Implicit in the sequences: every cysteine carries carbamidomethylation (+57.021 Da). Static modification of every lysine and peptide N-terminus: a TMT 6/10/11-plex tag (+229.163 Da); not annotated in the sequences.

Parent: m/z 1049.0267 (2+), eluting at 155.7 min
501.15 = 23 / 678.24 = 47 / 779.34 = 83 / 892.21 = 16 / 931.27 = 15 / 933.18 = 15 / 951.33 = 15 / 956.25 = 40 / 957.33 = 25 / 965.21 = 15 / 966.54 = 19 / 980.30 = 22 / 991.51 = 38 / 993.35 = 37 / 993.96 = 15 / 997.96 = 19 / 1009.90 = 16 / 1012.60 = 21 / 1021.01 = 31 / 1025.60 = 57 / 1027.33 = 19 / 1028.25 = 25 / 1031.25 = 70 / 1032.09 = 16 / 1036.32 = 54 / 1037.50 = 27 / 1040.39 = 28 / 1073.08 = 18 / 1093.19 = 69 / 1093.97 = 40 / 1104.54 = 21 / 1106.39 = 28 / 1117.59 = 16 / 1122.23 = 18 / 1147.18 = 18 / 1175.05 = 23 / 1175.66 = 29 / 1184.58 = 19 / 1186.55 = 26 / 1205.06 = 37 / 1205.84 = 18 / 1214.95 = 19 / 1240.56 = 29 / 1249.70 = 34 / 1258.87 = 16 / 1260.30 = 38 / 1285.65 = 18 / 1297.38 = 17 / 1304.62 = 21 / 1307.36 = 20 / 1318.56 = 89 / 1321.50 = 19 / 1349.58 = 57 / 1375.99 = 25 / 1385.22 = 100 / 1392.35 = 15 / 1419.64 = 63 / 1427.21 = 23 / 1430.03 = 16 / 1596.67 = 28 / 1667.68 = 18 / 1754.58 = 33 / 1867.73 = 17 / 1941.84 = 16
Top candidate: LSAYDLVLAEDEEMNR
Reliability: firm, 99%
Elemental formula: C87[13C]4H146N21[15N]O32S
Mass error: +4.3 ppm
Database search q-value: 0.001
Taxon: Homo sapiens
Peptide ends: one end was not made by the enzyme
Identified fragments:
y11	1318.56
b5	779.34
b11	1419.64
y5	678.24
b7	991.51
y8	993.35
y15	1754.58
b9	1175.66
y13	1596.67
y9	1106.39
b3	501.15
b10	1304.62
b8	1104.54
y14	1667.68

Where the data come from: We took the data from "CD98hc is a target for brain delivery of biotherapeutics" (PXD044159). The sample was obtained from Homo sapiens. The study engineers an Fc-based transport vehicle binding CD98hc (SLC3A2) to carry antibodies across the blood-brain barrier, and characterises its kinetics and biodistribution in knock-in mice and cynomolgus monkeys. These runs are TMT-multiplexed proteomics of isolated brain vessels (capillaries), likely used to profile membrane transporter targets such as CD98hc at the blood-brain barrier. The runs are two TMT sets, each split into 8 high-pH fractions. The digesting enzyme was trypsin. Instrument used: Orbitrap Fusion. Fragmentation used: CID. Fragment tolerance: 0.5 m/z.